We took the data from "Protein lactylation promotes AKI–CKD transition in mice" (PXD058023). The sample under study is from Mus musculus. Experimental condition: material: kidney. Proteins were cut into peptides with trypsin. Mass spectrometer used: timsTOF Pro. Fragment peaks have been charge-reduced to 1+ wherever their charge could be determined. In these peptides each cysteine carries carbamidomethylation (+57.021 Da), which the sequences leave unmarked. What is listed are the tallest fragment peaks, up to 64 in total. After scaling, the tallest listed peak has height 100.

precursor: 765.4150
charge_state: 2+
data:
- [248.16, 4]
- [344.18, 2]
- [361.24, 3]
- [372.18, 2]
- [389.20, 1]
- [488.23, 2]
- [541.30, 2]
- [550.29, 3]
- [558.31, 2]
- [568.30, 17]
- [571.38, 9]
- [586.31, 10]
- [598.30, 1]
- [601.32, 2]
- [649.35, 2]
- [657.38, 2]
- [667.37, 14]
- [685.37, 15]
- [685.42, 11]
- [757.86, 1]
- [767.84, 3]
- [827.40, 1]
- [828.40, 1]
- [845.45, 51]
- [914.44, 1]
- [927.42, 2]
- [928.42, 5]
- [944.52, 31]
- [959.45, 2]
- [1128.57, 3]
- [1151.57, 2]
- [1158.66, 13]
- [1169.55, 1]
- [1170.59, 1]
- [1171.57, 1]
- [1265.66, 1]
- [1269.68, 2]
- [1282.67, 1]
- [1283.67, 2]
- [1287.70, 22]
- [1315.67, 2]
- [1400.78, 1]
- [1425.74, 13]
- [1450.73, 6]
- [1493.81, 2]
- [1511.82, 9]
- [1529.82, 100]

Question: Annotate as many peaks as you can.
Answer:
248.16 → y2 +TK
361.24 → y3 +I
571.38 → y5 +PI
685.42 → y6 +N
845.45 → y7 +C
944.52 → y8 +V
1158.66 → y9 +K[hydroxyisobutyryl]
1287.70 → y10 +E
1400.78 → y11 +L
372.18 → b3 +ELE
586.31 → b4 +K[hydroxyisobutyryl]
685.37 → b5 +V
959.45 → b7 +CN
1282.67 → b10 +PII
1269.68 → y10-H2O
568.30 → b4-H2O
667.37 → b5-H2O
827.40 → b6-H2O
1151.57 → b9-H2O
344.18 → a3
558.31 → a4
657.38 → a5
1529.82 → precursor
1283.67 → b10 isotope

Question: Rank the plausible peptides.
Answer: ELEK[hydroxyisobutyryl]VCNPIITK
Probability: 0.90
Also possible: none close

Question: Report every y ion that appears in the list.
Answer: y2, y3, y5, y6, y7, y8, y9, y10 and y11.

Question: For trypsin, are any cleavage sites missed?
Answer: Zero missed sites.

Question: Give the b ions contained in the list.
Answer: b3, b4, b5, b7 and b10.